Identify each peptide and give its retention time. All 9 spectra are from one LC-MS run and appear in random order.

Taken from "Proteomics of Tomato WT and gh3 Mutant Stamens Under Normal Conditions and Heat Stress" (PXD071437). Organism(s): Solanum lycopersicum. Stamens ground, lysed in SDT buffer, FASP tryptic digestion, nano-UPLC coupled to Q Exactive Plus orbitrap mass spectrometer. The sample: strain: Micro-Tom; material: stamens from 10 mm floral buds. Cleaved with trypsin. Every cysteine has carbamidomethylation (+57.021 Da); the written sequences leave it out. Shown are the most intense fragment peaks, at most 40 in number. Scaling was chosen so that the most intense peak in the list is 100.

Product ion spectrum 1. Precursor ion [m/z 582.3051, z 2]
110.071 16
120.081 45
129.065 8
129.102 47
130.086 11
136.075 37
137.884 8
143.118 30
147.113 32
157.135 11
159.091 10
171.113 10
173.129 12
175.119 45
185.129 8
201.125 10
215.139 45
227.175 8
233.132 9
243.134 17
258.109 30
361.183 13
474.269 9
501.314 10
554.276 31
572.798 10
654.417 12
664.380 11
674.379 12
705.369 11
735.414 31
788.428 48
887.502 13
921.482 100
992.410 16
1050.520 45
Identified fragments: y1 = 175.119 | y4 = 501.314 | y5 = 664.380 | y6 = 735.414 | y8 = 921.482 | y9 = 1050.520 | b2 = 243.134 | a2 = 215.139 | internal GEA = 258.109 | immonium Y = 136.075
Hits:
1. LEGEAYVNIR [very high]
Eluted at 52.4 min

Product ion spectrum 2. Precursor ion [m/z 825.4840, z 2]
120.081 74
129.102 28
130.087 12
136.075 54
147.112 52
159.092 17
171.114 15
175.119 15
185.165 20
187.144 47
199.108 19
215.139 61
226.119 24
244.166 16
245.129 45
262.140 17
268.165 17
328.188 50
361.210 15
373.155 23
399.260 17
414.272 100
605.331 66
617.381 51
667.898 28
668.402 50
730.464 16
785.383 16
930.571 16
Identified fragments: y1 = 147.112 | y2 = 262.140 | y3 = 361.210 | y5 = 605.331 | y8 = 930.571 | y12(2+) = 667.898 | b2 = 215.139 | y1-H2O = 129.102 | y1-NH3 = 130.087 | a2 = 187.144 | internal PGI = 268.165 | internal PGIHVL = 617.381 | immonium F = 120.081
Hits:
1. TLTPGIHVLIPFVDK [very high]
Eluted at 91.5 min

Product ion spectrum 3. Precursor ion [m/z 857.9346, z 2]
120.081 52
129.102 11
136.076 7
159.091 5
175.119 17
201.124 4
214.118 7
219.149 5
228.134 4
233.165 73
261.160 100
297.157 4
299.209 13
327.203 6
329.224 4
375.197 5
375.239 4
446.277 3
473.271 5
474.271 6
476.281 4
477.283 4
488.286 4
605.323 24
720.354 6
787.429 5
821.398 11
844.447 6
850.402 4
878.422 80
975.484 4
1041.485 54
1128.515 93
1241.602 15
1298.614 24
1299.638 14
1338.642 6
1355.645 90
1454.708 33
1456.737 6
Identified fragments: y1 = 175.119 | y3 = 375.239 | y4 = 476.281 | y5 = 605.323 | y6 = 720.354 | y7 = 821.398 | y8 = 878.422 | y9 = 1041.485 | y10 = 1128.515 | y11 = 1241.602 | y12 = 1298.614 | y13 = 1355.645 | y14 = 1454.708 | b2 = 261.160 | b5 = 474.271 | a2 = 233.165 | a5 = 446.277 | internal LS = 201.124 | internal VGG = 214.118 | internal GGL = 228.134 | internal VGGL = 327.203 | immonium F = 120.081 | immonium Y = 136.076
Hits:
1. LFVGGLSYGTDETSLR [very high]
Eluted at 74.4 min

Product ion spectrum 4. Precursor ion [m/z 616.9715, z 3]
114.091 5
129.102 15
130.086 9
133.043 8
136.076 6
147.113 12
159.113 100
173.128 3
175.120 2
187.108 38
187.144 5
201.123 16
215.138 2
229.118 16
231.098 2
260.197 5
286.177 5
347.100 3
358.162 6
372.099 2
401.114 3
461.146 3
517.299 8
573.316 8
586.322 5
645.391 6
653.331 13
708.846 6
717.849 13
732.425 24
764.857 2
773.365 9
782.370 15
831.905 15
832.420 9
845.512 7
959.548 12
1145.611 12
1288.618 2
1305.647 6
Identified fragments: y1 = 147.113 | y2 = 260.197 | y4 = 517.299 | y5 = 645.391 | y6 = 732.425 | y7 = 845.512 | y8 = 959.548 | y10 = 1145.611 | y10(2+) = 573.316 | y11 = 1305.647 | y11(2+) = 653.331 | y12(2+) = 717.849 | y13(2+) = 782.370 | y14(2+) = 831.905 | b2 = 187.108 | b3 = 286.177 | y1-H2O = 129.102 | y1-NH3 = 130.086 | y11-NH3 = 1288.618 | y12-H2O(2+) = 708.846 | y13-H2O(2+) = 773.365 | a2 = 159.113 | internal IS-CO = 173.128 | internal IS = 201.123 | internal VE = 229.118 | internal ECG = 347.100 | internal VEE = 358.162 | internal CGEN = 461.146 | immonium C(cam) = 133.043
Hits:
1. SVVEECGENISKEQLK [very high]
Eluted at 44.8 min

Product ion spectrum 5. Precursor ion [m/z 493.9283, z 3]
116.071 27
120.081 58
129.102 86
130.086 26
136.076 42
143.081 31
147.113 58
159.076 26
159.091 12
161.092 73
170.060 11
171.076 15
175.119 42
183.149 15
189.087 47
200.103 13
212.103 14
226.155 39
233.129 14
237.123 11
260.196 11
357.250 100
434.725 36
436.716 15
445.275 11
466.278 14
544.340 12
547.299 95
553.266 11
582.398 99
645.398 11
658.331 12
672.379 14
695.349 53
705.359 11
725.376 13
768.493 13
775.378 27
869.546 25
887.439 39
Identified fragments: y1 = 147.113 | y2 = 260.196 | y3 = 357.250 | y5 = 582.398 | y7 = 768.493 | y8 = 869.546 | b2 = 189.087 | y1-H2O = 129.102 | y1-NH3 = 130.086 | b2-H2O = 171.076 | b11-H2O(2+) = 553.266 | b13-H2O(2+) = 658.331 | a2 = 161.092
Hits:
1. TSTSSM(ox)TSVPKPLK [very high]
Eluted at 32.7 min

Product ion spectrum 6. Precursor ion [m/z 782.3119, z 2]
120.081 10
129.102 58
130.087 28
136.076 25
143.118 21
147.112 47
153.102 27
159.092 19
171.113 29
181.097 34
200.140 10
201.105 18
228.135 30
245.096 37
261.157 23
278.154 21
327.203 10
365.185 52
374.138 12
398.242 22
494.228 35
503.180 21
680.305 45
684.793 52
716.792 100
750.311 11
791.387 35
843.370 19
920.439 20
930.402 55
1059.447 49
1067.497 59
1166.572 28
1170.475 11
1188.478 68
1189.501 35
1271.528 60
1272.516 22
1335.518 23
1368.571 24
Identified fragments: y1 = 147.112 | y2 = 278.154 | y3 = 365.185 | y4 = 494.228 | y5 = 680.305 | y6 = 843.370 | y7 = 930.402 | y8 = 1059.447 | y9 = 1188.478 | y10 = 1335.518 | y11(2+) = 716.792 | y1-H2O = 129.102 | y1-NH3 = 130.087 | y9-H2O = 1170.475 | y10-CH4SO = 1271.528 | y11-CH4SO = 1368.571 | y11-CH4SO(2+) = 684.793 | a2 = 201.105 | p-CH4SO(2+) = 750.311 | internal PM(ox) = 245.096 | internal PM(ox)E = 374.138 | internal PM(ox)EE = 503.180 | immonium Y = 136.076 | immonium W = 159.092
Hits:
1. MPM(ox)EESYWESMK [high]
2. M(ox)PMEESYWESMK [very low]
Eluted at 62.0 min

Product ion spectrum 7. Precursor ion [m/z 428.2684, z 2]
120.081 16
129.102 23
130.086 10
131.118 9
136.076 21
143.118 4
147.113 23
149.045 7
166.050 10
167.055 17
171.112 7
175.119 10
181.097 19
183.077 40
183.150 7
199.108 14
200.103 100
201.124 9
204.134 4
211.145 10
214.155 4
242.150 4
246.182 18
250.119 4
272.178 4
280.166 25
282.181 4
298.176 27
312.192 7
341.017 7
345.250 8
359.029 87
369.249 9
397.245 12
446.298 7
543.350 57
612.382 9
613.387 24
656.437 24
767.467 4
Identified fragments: y1 = 147.113 | y2 = 246.182 | y3 = 345.250 | y4 = 446.298 | y5 = 543.350 | y5(2+) = 272.178 | y6 = 656.437 | b2 = 200.103 | y1-H2O = 129.102 | y1-NH3 = 130.086 | y7-NH3 = 767.467 | b2-NH3 = 183.077 | internal PT-CO = 171.112 | internal PT-H2O = 181.097 | internal IP-CO = 183.150 | internal PT = 199.108 | internal TV = 201.124 | internal IP = 211.145 | internal QI-CO = 214.155 | internal QI = 242.150 | internal PTV-H2O = 280.166 | internal PTV = 298.176 | internal IPT = 312.192 | internal PTVV = 397.245
Hits:
1. AQIPTVVK [very high]
Eluted at 44.3 min

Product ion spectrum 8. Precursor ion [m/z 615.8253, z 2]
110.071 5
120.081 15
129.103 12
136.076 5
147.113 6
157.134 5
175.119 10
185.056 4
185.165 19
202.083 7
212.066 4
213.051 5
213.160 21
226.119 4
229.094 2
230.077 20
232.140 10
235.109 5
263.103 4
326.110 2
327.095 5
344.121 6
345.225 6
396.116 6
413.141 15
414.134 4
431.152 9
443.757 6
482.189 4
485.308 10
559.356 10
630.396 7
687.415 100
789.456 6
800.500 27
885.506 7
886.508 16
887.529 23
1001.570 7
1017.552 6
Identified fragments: y1 = 175.119 | y2 = 232.140 | y3 = 345.225 | y5 = 559.356 | y6 = 630.396 | y7 = 687.415 | y8 = 800.500 | y9 = 887.529 | y10 = 1001.570 | b2 = 230.077 | b3 = 344.121 | b4 = 431.152 | b2-H2O = 212.066 | b2-NH3 = 213.051 | b3-H2O = 326.110 | b3-NH3 = 327.095 | b4-H2O = 413.141 | a2 = 202.083 | internal NN = 229.094
Hits:
1. DNNSIGATLIGR [very high]
Eluted at 58.6 min

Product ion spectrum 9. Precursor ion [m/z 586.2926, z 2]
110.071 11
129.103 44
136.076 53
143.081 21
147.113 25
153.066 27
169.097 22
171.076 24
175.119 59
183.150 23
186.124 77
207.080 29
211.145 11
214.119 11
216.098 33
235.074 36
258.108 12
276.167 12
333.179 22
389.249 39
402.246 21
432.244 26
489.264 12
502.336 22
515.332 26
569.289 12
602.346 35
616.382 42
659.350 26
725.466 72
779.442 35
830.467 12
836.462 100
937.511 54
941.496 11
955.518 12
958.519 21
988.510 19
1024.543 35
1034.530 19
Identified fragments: y1 = 175.119 | y2 = 276.167 | y3 = 389.249 | y4 = 502.336 | y5 = 616.382 | y6 = 779.442 | y7 = 836.462 | y8 = 937.511 | y9 = 1024.543 | b2 = 235.074 | b2-CH4SO = 171.076 | a2 = 207.080 | immonium Y = 136.076
Hits:
1. M(ox)STGYNILTR [very high]
Eluted at 51.1 min